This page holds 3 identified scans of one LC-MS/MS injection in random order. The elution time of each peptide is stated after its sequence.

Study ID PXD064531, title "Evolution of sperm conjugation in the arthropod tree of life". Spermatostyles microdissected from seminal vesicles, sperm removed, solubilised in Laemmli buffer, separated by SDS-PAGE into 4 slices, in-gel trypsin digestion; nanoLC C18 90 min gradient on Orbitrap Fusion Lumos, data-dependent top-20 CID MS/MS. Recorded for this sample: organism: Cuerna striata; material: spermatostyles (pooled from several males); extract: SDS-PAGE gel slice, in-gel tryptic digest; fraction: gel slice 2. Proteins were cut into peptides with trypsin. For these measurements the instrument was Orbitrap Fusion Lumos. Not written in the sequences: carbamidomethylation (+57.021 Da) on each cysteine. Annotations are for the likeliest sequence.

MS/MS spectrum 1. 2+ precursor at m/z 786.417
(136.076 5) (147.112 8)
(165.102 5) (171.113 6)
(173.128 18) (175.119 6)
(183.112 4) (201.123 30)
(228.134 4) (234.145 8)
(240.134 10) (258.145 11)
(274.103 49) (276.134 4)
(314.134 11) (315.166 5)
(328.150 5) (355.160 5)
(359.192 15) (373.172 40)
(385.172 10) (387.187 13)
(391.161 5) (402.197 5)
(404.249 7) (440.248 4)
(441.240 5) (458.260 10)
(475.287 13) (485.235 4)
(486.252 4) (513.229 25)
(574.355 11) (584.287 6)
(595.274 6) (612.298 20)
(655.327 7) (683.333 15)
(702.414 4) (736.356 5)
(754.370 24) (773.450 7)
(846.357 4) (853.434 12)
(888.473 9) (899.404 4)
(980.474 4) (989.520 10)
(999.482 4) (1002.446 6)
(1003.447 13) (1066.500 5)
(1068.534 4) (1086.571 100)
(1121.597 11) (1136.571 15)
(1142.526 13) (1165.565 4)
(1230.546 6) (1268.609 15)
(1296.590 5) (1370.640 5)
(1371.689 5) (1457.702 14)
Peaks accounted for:
- 147.112: y1 +K
- 234.145: y2 +S
- 404.249: y4 +AV
- 475.287: y5 +A
- 574.355: y6 +V
- 702.414: y7 +Q
- 773.450: y8 +A
- 888.473: y9 +D
- 989.520: y10 +T
- 1086.571: y11 +P
- 201.123: b2 +VT
- 258.145: b3 +G
- 373.172: b4 +D
- 486.252: b5 +I
- 458.260: y5-NH3
- 183.112: b2-H2O
- 240.134: b3-H2O
- 355.160: b4-H2O
- 980.474: b10-H2O
- 173.128: a2
- 171.113: internal VA
- 228.134: internal QV
- 274.103: internal TGD
- 314.134: internal PTD
- 385.172: internal PTDA
- 387.187: internal TGDI
- 513.229: internal PTDAQ
- 612.298: internal PTDAQV
Best match: VTGDIPTDAQVAAVSK
Estimated confidence: very strong, 99%
Other possibilities: none found
tR = 61.5 min

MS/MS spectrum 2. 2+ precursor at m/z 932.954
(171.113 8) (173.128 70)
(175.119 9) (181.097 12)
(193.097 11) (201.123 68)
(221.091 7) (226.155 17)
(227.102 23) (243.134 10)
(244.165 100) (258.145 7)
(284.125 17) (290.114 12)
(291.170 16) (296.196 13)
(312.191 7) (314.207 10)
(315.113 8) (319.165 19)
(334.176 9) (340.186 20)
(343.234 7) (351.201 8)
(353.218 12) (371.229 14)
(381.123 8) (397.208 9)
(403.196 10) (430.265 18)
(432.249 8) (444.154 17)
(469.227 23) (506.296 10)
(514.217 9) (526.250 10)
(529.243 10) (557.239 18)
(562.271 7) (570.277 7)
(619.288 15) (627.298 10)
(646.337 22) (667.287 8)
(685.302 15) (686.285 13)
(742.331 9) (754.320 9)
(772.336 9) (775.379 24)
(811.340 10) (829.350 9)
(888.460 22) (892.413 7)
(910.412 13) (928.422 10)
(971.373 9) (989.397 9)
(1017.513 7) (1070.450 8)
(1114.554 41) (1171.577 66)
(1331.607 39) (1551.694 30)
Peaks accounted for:
- 244.165: y2 +PK
- 343.234: y3 +V
- 430.265: y4 +S
- 646.337: y6 +TD
- 775.379: y7 +E
- 888.460: y8 +L
- 1017.513: y9 +E
- 1114.554: y10 +P
- 1171.577: y11 +G
- 1331.607: y12 +C
- 1551.694: y14 +GY
- 201.123: b2 +SL
- 314.207: b3 +L
- 371.229: b4 +G
- 226.155: y2-H2O
- 296.196: b3-H2O
- 353.218: b4-H2O
- 173.128: a2
- 171.113: internal LG
- 193.097: internal GY-CO
- 221.091: internal GY
- 227.102: internal PE
- 243.134: internal EL
- 284.125: internal GPE
- 315.113: internal CGP
- 334.176: internal LGY
- 340.186: internal PEL
- 381.123: internal GYC
- 397.208: internal GPEL
- 444.154: internal CGPE
- 469.227: internal PELE
- 570.277: internal PELET
- 685.302: internal PELETD
Best match: SLLGYCGPELETDSVPK
Estimated confidence: very strong, 99%
Other possibilities: none found
tR = 84.0 min

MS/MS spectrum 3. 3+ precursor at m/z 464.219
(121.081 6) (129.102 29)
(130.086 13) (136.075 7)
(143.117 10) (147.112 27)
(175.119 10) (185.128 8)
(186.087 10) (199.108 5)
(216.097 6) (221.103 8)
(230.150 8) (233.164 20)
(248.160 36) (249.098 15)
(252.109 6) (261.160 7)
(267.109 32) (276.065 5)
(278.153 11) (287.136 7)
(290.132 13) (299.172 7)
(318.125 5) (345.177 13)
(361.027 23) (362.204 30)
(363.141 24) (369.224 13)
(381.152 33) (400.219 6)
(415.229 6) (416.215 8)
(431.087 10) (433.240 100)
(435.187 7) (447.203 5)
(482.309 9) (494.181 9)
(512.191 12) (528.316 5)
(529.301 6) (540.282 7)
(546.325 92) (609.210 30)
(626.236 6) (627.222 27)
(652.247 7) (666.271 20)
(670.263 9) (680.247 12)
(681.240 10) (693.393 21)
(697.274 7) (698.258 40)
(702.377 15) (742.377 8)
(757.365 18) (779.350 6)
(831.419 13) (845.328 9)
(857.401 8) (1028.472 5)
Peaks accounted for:
- 147.112: y1 +K
- 248.160: y2 +T
- 362.204: y3 +N
- 433.240: y4 +A
- 546.325: y5 +L
- 693.393: y6 +F
- 267.109: b2 +EH
- 381.152: b3 +N
- 512.191: b4 +M
- 627.222: b5 +N[+0.9840]
- 698.258: b6 +A
- 845.328: b7 +F
- 129.102: y1-H2O
- 130.086: y1-NH3
- 230.150: y2-H2O
- 345.177: y3-NH3
- 415.229: y4-H2O
- 416.215: y4-NH3
- 528.316: y5-H2O
- 529.301: y5-NH3
- 249.098: b2-H2O
- 363.141: b3-H2O
- 494.181: b4-H2O
- 609.210: b5-H2O
- 680.247: b6-H2O
- 670.263: a6
- 185.128: internal LA
- 186.087: internal AN
- 216.097: internal NT
- 233.164: internal FL-CO
- 252.109: internal HN
- 261.160: internal FL
- 287.136: internal ANT
- 299.172: internal LAN
- 400.219: internal LANT
Best match: EHNMN[+0.9840]AFLANTK
Estimated confidence: very strong, 98%
Other possibilities: none found
tR = 55.9 min